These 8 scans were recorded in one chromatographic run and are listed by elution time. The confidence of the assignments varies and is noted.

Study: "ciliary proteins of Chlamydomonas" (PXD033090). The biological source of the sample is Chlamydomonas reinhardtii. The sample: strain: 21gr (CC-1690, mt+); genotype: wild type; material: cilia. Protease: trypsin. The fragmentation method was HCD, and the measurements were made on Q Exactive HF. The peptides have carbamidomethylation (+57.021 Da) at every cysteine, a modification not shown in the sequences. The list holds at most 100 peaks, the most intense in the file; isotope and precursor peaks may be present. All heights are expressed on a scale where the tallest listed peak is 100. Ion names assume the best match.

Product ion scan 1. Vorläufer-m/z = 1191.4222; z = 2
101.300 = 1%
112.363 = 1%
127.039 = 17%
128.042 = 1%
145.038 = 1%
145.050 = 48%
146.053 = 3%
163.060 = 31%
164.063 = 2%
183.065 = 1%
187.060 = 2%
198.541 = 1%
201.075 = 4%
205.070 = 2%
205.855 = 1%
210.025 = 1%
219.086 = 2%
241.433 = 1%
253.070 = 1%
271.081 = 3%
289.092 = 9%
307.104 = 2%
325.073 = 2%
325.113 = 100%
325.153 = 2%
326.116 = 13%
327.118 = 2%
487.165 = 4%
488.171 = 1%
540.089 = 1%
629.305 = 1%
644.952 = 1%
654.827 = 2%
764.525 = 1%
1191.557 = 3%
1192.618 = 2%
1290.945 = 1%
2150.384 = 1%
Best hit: none found

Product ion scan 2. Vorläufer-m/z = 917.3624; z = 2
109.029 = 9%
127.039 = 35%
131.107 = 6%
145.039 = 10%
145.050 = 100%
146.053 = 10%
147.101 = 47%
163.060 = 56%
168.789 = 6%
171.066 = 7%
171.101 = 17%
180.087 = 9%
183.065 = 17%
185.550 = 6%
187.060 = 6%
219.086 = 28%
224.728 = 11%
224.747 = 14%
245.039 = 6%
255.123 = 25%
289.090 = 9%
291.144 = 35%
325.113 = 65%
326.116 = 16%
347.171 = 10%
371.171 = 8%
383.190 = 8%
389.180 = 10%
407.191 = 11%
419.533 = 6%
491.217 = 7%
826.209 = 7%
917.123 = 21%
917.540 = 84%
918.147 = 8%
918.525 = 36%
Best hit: unknown

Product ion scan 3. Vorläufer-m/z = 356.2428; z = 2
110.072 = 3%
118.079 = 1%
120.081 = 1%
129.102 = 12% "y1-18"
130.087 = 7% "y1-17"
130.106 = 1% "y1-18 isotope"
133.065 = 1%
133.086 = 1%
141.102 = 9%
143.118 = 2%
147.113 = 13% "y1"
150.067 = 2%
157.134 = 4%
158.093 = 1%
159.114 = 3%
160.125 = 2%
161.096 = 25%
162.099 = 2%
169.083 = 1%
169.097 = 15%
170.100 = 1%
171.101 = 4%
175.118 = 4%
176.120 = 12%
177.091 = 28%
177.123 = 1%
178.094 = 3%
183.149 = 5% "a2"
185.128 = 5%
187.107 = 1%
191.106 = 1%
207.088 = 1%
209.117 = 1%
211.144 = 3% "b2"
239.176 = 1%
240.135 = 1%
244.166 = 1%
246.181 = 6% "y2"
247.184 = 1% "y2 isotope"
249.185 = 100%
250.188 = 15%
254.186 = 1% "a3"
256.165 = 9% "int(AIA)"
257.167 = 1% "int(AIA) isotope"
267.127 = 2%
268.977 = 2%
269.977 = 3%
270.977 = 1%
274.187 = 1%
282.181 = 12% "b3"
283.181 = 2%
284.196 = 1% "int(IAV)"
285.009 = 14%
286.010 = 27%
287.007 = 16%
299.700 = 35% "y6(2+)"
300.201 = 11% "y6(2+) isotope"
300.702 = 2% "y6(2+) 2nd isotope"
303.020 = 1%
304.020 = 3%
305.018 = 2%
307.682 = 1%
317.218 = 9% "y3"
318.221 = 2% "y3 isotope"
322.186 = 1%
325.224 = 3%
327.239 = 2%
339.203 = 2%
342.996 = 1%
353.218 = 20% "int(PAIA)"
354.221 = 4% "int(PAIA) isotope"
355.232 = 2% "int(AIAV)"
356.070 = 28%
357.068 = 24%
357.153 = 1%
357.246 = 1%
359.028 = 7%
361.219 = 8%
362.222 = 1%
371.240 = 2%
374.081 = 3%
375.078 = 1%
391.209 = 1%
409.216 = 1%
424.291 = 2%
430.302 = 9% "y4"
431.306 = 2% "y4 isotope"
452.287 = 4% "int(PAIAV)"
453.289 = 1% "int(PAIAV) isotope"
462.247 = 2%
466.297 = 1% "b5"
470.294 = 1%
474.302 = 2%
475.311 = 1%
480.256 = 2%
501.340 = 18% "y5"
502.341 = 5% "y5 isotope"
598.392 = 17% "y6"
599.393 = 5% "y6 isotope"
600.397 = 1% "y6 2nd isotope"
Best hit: LPAIAVK, 95%
Chemical formula: C34H62N8O8
Error: +2.8 ppm

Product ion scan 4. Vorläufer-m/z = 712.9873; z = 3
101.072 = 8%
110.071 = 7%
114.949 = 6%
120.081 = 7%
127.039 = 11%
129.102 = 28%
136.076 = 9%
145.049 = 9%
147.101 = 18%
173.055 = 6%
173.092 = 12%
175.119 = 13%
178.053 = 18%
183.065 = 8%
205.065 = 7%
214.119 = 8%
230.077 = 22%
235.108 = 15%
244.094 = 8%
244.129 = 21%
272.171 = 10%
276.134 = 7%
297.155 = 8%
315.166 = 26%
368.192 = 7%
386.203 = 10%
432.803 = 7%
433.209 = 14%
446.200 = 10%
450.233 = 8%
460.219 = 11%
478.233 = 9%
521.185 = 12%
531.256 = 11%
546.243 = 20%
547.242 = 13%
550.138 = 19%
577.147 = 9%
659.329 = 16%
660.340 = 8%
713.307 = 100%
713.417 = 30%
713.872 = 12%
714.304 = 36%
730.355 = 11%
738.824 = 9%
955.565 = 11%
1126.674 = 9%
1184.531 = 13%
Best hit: no confident match

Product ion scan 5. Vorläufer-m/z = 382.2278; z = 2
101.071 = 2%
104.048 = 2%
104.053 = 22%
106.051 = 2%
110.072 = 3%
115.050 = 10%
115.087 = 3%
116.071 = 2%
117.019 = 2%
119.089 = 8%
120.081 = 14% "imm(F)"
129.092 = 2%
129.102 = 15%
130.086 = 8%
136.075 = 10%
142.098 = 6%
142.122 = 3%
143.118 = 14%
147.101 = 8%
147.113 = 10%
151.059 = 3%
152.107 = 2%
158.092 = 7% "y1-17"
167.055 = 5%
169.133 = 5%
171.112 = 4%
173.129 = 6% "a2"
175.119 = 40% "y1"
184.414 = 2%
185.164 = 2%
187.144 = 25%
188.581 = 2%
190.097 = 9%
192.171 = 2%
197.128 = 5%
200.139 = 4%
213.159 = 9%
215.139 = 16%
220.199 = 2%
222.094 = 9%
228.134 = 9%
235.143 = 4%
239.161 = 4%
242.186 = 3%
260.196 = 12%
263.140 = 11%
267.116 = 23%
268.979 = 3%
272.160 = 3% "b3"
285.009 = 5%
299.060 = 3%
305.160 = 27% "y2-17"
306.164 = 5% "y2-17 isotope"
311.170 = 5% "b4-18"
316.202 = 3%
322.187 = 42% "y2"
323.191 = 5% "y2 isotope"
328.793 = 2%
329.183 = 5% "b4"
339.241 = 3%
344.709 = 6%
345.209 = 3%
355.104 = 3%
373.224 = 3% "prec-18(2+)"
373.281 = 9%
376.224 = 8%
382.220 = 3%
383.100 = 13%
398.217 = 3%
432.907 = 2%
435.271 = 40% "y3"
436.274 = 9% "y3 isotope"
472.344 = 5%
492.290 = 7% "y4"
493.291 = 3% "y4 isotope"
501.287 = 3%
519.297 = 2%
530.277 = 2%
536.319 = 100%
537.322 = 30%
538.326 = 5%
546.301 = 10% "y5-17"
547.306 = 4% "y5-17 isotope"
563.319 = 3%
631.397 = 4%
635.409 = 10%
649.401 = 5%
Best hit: LSAGLFR, 70%; else other, 30%

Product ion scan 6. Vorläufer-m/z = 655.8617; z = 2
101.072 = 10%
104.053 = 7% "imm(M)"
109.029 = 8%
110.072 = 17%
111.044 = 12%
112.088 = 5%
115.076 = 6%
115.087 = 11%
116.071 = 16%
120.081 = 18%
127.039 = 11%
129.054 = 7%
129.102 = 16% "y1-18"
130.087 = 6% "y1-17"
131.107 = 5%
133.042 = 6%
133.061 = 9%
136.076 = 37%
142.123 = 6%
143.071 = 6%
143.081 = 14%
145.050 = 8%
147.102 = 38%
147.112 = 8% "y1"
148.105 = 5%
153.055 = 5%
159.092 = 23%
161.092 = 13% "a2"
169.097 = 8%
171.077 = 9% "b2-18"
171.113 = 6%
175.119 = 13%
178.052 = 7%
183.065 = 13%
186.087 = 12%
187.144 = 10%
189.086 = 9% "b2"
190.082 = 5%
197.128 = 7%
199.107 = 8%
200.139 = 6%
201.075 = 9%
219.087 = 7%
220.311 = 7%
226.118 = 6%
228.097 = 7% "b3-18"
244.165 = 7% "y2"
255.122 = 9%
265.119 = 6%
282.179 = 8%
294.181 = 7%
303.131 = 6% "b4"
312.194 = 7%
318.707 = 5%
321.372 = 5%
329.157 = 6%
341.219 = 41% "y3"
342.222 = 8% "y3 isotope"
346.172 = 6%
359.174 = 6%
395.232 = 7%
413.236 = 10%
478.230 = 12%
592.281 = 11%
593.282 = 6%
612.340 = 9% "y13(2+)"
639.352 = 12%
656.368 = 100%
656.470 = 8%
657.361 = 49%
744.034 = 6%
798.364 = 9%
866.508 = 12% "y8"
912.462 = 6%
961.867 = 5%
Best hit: STGGAAPAIMLPPK, 75%; else other, 25%

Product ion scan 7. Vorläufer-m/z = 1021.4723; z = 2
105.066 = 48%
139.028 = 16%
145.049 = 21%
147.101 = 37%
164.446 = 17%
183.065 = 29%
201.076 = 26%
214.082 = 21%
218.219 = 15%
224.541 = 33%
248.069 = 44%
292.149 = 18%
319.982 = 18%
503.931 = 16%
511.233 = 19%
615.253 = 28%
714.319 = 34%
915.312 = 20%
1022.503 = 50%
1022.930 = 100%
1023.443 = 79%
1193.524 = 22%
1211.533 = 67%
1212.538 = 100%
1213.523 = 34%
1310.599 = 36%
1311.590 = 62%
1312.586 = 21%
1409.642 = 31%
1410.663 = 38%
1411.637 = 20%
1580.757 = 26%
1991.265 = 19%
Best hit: no confident match

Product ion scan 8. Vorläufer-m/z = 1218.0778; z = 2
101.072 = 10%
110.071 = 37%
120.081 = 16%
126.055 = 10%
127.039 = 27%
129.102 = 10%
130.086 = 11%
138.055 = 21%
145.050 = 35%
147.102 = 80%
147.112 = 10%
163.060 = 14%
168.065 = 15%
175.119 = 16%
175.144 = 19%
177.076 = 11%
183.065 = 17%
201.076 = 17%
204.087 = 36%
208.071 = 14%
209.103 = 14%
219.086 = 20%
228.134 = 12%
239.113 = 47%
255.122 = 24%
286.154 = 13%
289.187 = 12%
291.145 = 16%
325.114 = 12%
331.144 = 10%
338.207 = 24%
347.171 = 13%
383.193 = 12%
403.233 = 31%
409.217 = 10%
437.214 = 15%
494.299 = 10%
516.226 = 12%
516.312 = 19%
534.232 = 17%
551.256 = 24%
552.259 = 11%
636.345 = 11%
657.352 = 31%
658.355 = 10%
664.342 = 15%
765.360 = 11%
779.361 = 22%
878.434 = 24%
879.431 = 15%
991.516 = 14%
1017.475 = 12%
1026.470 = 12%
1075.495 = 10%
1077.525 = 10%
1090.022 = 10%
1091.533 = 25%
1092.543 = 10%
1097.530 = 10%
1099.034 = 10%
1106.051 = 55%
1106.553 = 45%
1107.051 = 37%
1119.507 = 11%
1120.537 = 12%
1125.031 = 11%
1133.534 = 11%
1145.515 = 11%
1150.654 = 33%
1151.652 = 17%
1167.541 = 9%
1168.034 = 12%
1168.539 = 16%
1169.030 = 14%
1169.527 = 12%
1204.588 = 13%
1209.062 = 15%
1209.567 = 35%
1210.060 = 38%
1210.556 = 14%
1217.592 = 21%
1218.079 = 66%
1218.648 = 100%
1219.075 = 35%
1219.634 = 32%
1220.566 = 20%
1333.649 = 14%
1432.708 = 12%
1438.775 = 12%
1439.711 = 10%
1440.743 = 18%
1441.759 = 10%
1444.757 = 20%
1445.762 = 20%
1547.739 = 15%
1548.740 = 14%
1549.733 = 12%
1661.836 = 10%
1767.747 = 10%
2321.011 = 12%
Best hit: unknown